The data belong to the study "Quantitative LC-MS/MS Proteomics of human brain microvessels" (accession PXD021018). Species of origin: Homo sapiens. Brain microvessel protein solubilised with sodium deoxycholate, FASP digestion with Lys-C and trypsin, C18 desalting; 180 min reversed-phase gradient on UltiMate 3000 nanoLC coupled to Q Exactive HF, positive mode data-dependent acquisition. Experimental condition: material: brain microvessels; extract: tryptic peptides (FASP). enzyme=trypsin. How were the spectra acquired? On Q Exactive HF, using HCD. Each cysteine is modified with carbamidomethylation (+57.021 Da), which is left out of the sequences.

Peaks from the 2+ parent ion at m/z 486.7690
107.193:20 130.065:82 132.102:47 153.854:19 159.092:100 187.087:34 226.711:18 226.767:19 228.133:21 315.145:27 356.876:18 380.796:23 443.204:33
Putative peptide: WQQVWLL
Posterior probability: 90%
Mods: none | Precursor error: +0.6 ppm | Explained intensity: 49% | Bonds covered: 3 of 6 | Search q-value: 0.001 | Observed mass: 971.523 Da | Termini: one end was not made by the enzyme | Order not shown by the fragments: W1-Q2, V4-L6
Peak assignments: 132.102 is y1, 315.145 is b2, 443.204 is b3, 228.133 is QV internal, 159.092 is W immonium